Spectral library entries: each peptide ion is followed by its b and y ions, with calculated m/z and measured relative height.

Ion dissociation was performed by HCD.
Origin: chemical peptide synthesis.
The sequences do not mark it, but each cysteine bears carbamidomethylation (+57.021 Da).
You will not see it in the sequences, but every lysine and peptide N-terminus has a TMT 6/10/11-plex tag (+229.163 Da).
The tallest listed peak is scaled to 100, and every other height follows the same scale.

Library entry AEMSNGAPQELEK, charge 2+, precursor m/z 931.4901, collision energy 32
301.207,20 b1
376.276,49 y1
430.250,40 b2
486.782,3 y6++
505.318,23 y2
561.290,25 b3
618.402,26 y3
648.322,17 b4
747.445,13 y4
762.365,21 b5
819.387,35 b6
875.504,4 y5
890.424,90 b7
972.556,100 y6
987.477,2 b8
1043.593,10 y7
1100.615,17 y8
1115.535,7 b9
1214.658,9 y9
1244.578,13 b10
1301.690,13 y10
1357.662,7 b11
1432.730,10 y11
1486.704,10 b12
1561.773,6 y12

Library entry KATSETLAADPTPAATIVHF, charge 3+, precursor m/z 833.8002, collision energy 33
166.086,4 y1
303.145,37 y2
329.736,1 b2++
380.260,3 b3++
402.214,9 y3
423.776,4 b4++
428.240,4 y8++
488.297,21 b5++
515.298,4 y4
538.821,45 b6++
587.428,4 b1
595.363,42 b7++
616.345,4 y5
630.882,49 b8++
666.400,20 b9++
687.382,5 y6
723.914,100 b10++
758.420,3 y7
772.440,4 b11++
822.964,28 b12++
855.472,13 y8
907.009,4 b14++
942.528,3 b15++
975.588,5 b5
993.051,3 b16++
1053.573,12 y10
1076.635,4 b6
1168.600,1 y11
1189.719,4 b7
1239.637,3 y12
1260.756,5 b8
1310.674,1 y13
1331.793,4 b9
1446.820,11 b10

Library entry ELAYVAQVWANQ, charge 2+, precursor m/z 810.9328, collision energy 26
147.076,10 y1
261.119,28 y2
332.156,10 y3
472.297,2 b2
518.236,16 y4
543.334,6 b3
617.304,3 y5
706.397,16 b4
745.363,1 y6
805.466,39 b5
816.400,2 y7
876.503,22 b6
1004.561,57 b7
1103.630,100 b8
1289.709,23 b9
1360.746,26 b10
1474.789,3 b11

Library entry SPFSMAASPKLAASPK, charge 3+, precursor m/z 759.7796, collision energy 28
317.202,100 b1
376.276,18 y1
473.328,53 y2
560.361,24 y3
561.323,6 b3
631.398,24 y4
635.418,94 y8++
648.355,12 b4
678.934,41 y9++
702.435,29 y5
714.453,18 y10++
731.910,41 b10++
749.971,18 y11++
779.396,6 b5
788.452,35 b11++
815.519,24 y6
823.971,29 b12++
850.433,12 b6
859.008,12 y13++
859.489,35 b13++
903.005,29 b14++
921.470,12 b7
932.542,6 y14++
981.068,65 y15++
1008.502,18 b8

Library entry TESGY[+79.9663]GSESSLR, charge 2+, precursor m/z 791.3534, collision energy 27
175.119,88 y1
288.203,19 y2
331.218,48 b1
375.235,26 y3
460.260,100 b2
462.267,94 y4
547.292,23 b3
591.310,10 y5
604.314,12 b4
735.363,10 y7
847.344,16 b5
1035.414,20 y9
1120.440,47 b8
1122.446,49 y10
1407.588,19 b11

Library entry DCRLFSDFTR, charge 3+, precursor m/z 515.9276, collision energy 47
175.119,100 y1
276.167,12 y2
331.168,23 b3++
345.197,91 b1
387.710,5 b4++
423.235,80 y3
461.244,5 b5++
504.760,7 b6++
505.228,21 b2
538.262,12 y4
562.274,56 b7++
601.293,18 y9++
625.294,31 y5
661.329,1 b3
772.362,21 y6
885.446,11 y7

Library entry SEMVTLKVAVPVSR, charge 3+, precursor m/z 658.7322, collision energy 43
175.119,100 y1
262.151,17 y2
317.202,31 b1
361.219,5 y3
446.245,72 b2
458.272,85 y4
542.856,9 y8++
557.341,20 y5
577.285,67 b3
599.398,9 y9++
624.375,79 b7++
628.378,34 y6
649.922,14 y10++
673.910,50 b8++
676.354,39 b4
699.456,7 y11++
709.428,71 b9++
727.446,31 y7
758.962,21 b10++
764.976,6 y12++
777.401,33 b5
829.497,5 y13++
890.485,14 b6
900.539,8 b13++
1084.704,7 y8
1197.788,3 y9
1298.836,8 y10

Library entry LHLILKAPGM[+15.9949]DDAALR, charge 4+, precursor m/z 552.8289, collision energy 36
175.119,26 y1
240.660,23 b2++
288.203,5 y2
297.202,39 b3++
343.254,25 b1
353.744,19 b4++
359.240,7 y3
392.946,37 b6+++
410.286,5 b5++
416.625,12 b7+++
430.277,28 y4
467.983,4 b9+++
480.313,100 b2
481.224,16 y9++
545.304,19 y5
588.915,40 b6++
593.397,51 b3
593.680,2 b12+++
624.434,35 b7++
660.331,16 y6
695.372,12 y11++
701.471,5 b9++
706.481,12 b4
751.914,19 y12++
807.367,4 y7
808.456,9 y13++
819.565,4 b5
864.388,11 y8
961.441,16 y9
1032.478,4 y10

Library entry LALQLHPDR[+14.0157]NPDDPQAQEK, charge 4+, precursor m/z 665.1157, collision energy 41
343.254,23 b1
376.276,60 y1
414.291,49 b2
429.929,2 b9+++
453.292,8 b6++
465.266,5 y6++
505.318,53 y2
527.375,56 b3
538.637,6 b12+++
559.332,3 b8++
576.979,17 b13+++
633.377,46 y3
655.434,100 b4
701.412,3 b10++
704.414,41 y4
768.518,50 b5
807.452,5 b12++
832.473,7 y5
864.965,17 b13++
876.939,4 y13++
905.577,8 b6
913.492,6 b14++
929.525,18 y6

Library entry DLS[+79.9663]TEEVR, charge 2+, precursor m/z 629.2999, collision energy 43
175.119,95 y1
274.187,100 y2
345.197,60 b1
403.230,16 y3
458.281,16 b2
532.273,4 y4
633.320,6 y5

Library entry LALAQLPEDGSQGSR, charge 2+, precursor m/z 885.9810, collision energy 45
175.119,29 y1
262.151,4 y2
319.172,8 y3
343.254,93 b1
414.291,100 b2
447.231,6 y4
527.375,56 b3
534.263,4 y5
591.284,76 y6
598.413,39 b4
706.311,8 y7
726.471,23 b5
835.354,1 y8
839.555,3 b6
932.407,8 y9
1045.491,2 y10
1244.587,1 y12

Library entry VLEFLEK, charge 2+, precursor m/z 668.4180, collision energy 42
329.239,100 b1
376.276,61 y1
442.323,44 b2
505.318,36 y2
571.365,73 b3
618.402,25 y3
718.434,38 b4
765.471,25 y4
831.518,15 b5
894.513,14 y5
960.560,10 b6
1007.597,19 y6